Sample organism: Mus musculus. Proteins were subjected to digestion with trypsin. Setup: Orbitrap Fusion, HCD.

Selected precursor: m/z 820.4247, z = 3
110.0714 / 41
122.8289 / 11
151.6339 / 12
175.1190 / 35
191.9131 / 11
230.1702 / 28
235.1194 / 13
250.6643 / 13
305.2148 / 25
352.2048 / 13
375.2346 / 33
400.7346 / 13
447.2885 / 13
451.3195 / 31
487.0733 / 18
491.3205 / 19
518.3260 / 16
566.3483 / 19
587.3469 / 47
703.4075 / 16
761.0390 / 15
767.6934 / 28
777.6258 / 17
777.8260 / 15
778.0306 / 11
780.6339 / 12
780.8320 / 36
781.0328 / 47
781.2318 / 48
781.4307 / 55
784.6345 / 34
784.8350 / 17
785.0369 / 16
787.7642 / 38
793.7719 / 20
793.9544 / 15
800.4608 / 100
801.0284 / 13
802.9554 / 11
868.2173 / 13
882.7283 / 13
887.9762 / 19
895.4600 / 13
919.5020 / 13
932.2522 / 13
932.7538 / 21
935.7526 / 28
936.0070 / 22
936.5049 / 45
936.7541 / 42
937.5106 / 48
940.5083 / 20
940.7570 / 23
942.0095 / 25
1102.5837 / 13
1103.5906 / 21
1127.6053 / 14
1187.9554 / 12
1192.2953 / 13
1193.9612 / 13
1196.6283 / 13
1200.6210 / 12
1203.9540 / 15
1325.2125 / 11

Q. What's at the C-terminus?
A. That is lysine (K).

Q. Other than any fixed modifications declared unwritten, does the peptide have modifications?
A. Yes. On the peptide: a TMTpro tag on the N-terminus, phosphorylation on S4 and a TMTpro tag on K18.

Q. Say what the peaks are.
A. y1 +K[TMTpro] 451.3195 | y2 +D 566.3483 | y3 +H 703.4075 | y3²⁺ 352.2048 | y4 +P 800.4608 | y4²⁺ 400.7346 | y5 +H 937.5106 | y14²⁺ 887.9762 | b2 +[TMTpro]-AA 447.2885 | b3 +A 518.3260 | b6 +S[Phospho]PL 895.4600 | y5-H2O 919.5020 | b4-H3PO4 587.3469 | b10-H3PO4 1127.6053 | precursor-H3PO4³⁺ 787.7642 | imm(H) 110.0714 | intact tag 305.2148

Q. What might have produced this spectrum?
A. [TMTpro]-AAAS[Phospho]PLGESGPSIHPHDK[TMTpro]
Confidence in the match: secure, 99%

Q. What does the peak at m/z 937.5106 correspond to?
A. The ion at m/z 937.5106 is y5, corresponding to the last 5 residues (HPHDK), charge 1+.